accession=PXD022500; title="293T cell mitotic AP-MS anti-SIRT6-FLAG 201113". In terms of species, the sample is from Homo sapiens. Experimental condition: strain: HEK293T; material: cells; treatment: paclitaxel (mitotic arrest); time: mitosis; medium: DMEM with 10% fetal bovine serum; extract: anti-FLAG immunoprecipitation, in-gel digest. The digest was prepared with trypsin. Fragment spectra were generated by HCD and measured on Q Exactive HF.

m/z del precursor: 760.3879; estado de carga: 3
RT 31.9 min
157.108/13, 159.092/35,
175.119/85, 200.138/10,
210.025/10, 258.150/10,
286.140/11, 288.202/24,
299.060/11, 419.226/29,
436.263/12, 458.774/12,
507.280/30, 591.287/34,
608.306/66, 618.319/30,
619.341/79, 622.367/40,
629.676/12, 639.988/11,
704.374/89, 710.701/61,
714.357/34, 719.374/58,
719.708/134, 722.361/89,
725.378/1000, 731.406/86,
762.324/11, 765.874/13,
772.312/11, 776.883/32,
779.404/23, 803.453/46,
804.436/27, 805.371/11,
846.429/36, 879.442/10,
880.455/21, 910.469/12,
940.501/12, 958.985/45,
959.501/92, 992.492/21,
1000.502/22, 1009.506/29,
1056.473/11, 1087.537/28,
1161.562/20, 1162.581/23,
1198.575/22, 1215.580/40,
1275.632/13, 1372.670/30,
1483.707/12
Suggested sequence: RTPPLGPM(+57.02)PNSDIDLSNLER - doubtful, 25%; alternatively (+57.02)-RTPPLGPMPNSDIDLSNLER - doubtful, 10%
The peaks do not settle the modification site.
Ion assignments for the leading candidate:
| m/z | ion |
|---|---|
| 157.108 | y1-H2O |
| 175.119 | y1 |
| 618.319 | y5 |
| 622.367 | b6 |
| 731.406 | y6 |
| 765.874 | b14-H2O²⁺ |
| 846.429 | y7 |
| 959.501 | y8 |
| 1161.562 | y10 |
| 1275.632 | y11 |
| 1372.670 | y12 |